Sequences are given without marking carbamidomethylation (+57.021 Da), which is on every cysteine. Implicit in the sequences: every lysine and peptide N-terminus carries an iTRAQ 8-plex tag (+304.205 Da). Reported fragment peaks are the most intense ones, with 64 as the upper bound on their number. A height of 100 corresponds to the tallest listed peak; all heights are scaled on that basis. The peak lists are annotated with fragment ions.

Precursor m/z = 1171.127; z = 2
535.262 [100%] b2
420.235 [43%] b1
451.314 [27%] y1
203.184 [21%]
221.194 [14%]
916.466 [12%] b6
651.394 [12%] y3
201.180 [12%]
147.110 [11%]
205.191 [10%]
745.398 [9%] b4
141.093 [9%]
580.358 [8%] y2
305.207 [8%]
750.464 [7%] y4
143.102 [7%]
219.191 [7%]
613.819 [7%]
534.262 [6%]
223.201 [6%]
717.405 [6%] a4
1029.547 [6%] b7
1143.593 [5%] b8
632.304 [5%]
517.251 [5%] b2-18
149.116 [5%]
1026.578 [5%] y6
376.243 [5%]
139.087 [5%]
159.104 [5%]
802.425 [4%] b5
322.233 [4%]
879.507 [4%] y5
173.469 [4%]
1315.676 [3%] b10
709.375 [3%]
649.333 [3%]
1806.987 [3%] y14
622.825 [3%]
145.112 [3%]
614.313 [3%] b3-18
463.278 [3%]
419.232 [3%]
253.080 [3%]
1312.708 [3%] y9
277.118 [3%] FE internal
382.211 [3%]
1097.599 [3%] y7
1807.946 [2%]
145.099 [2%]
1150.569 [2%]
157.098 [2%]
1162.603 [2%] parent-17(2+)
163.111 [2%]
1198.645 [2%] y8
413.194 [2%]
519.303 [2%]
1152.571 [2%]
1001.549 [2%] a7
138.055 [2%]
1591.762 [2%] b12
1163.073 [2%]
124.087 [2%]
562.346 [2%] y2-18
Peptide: DDPIGNLNTAFEVAEK, probability 99%
Modifications: only the fixed ones
Elemental formula: C89[13C]14H165N25[15N]2O34
Theoretical neutral mass: 2340.2423 Da
Explained intensity: 59%
Bonds covered: 14 of 15
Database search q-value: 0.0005

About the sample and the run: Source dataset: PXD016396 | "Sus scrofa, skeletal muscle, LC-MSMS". The origin of the sample is Sus scrofa domesticus. The sample: run type: fraction series; strain: Duroc x Landrace x Large White crossbred; material: longissimus dorsi skeletal muscle; multiplexed diets: control (1.31% lysine), lysine deficiency (0.83% lysine), lysine rescue, pooled reference; fraction: 10. Cleaved with trypsin. Setup: Orbitrap Fusion, HCD.